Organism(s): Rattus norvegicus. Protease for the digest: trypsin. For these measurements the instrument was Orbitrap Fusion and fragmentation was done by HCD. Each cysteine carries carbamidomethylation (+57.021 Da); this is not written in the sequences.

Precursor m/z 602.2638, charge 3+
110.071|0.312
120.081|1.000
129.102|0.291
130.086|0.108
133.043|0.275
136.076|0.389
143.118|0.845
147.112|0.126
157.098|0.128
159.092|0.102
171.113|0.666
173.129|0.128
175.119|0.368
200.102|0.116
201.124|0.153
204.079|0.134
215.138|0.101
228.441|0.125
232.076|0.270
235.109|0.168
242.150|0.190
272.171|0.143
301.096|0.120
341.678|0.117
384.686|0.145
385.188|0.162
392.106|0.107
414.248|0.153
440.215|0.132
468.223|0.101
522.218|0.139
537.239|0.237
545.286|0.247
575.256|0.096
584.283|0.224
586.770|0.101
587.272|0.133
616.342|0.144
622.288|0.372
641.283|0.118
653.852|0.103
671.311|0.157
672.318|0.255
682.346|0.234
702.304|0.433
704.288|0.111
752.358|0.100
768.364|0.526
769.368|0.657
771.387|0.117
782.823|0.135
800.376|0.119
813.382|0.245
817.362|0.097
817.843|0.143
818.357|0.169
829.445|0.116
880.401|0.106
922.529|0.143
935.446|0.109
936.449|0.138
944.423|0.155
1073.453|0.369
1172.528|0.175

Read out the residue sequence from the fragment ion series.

Precursor m/z = 602.2638, charge = 3+, neutral mass = 1803.770 Da.

y series, reading in from the C-terminus, initial value water plus a proton (19.018):
y1 175.119: +156.101 = R
y2 272.171: +97.052 = P
y4 414.248: +142.077 = a mass that would fit A + A
y5 545.286: +131.038 = M
y6 682.346: +137.060 = H
y7 813.382: +131.036 = M
y8 944.423: +131.041 = M
y9 1073.453: +129.030 = E
y10 1172.528: +99.075 = V
Step from the last y ion to MH+: 632.25 = an open gap

From a start of one proton (1.007), the b ions read from the N-terminal end:
b2 171.113: +170.106 = possibly A + V, or G + L/I (order not shown)
b3 242.150: +71.037 = A

The complement of y 1172.528 lies 391.11 from b 242.150: an open gap

These steps get as far as (170.106 Da)A(391.11 Da)VEMMHM(142.077 Da)PR, leaving the gaps open.

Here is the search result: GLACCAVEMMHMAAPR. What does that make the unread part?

170.106 = GL (calculated 170.106)
391.11 = C(+57.02)C(+57.02)A (calculated 391.098)
142.077 = AA (calculated 142.074)
The whole peptide comes to 1803.771 Da, against 1803.770 measured.

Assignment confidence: near certain, 99%
Assignments: 143.118 (a2), 171.113 (b2), 702.304 (y12++), 622.288 (y11++), 1073.453 (y9), 175.119 (y1), 110.071 (imm. H), 133.043 (imm. C(cam)), 545.286 (y5), 813.382 (y7), 537.239 (y9++), 682.346 (y6), 242.150 (b3), 1172.528 (y10), 944.423 (y8), 414.248 (y4), 817.843 (y14++), 272.171 (y2), 587.272 (y10++ isotope), 341.678 (y6++), 392.106 (int ACC), 586.770 (y10++)